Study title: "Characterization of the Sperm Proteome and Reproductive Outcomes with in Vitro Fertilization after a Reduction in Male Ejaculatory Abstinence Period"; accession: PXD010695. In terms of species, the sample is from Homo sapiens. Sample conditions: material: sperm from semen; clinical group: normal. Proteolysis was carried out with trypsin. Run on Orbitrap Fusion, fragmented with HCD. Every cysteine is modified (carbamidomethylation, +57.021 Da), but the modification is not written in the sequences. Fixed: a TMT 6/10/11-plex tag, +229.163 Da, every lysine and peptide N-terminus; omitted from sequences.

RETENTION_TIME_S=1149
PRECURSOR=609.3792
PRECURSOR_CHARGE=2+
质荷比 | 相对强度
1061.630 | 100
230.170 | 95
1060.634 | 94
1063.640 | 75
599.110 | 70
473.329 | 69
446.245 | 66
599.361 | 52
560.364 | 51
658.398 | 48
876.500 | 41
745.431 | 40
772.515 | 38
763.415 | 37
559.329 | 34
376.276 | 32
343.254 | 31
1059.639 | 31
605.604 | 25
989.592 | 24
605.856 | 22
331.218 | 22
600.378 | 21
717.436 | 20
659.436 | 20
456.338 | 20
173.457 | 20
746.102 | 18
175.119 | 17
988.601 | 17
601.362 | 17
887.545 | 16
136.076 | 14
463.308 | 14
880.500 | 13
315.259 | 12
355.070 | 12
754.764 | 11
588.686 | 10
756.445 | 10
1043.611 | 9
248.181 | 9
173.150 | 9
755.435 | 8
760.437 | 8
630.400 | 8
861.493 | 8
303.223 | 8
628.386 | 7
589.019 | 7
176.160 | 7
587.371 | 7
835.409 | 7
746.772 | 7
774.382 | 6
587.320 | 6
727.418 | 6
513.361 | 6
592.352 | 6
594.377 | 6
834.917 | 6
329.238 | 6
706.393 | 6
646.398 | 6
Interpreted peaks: 376.28 (y1 +K), 473.33 (y2 +P), 560.36 (y3 +S), 772.52 (y5 +LV), 887.55 (y6 +D), 331.22 (b1 +T), 446.25 (b2 +D), 559.33 (b3 +L), 658.40 (b4 +V), 745.43 (b5 +S), 727.42 (b5-H2O), 303.22 (a1), 630.40 (a4), 717.44 (a5), 600.38 (prec-H2O²⁺), 230.17 (whole tag)
Candidate: TDLVSPK (99%)
PTMs: only the fixed ones | Intensity explained: 37% | Source protein: Sphingomyelin phosphodiesterase 4 (SMPD4, Q9NXE4) | Residues the ladder does not order: none